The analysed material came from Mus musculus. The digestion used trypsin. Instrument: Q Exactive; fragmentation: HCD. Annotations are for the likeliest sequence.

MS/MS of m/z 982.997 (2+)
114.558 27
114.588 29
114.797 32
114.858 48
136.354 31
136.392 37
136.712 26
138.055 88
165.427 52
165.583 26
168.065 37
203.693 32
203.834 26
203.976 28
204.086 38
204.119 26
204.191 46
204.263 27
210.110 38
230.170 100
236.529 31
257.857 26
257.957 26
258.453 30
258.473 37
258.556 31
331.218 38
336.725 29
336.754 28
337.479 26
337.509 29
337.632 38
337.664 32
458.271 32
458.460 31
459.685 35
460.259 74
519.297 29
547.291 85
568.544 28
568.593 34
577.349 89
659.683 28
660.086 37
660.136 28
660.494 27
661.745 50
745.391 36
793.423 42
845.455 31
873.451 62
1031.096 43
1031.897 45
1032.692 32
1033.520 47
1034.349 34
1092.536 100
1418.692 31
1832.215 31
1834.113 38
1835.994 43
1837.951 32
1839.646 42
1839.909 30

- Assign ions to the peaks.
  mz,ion
230.170,cleaved tag
331.218,b1
460.259,b2
519.297,a3
547.291,b3
577.349,y3
745.391,b5
793.423,y5
845.455,a6
873.451,b6
1092.536,y8
1418.692,y11

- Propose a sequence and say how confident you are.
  {"[TMT6plex]-TESPTQPSDTDK[TMT6plex]NS": "99%"}

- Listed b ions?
  b1, b2, b3, b5 and b6.

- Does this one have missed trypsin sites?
  Missed cleavages: 1; C-terminal to K12.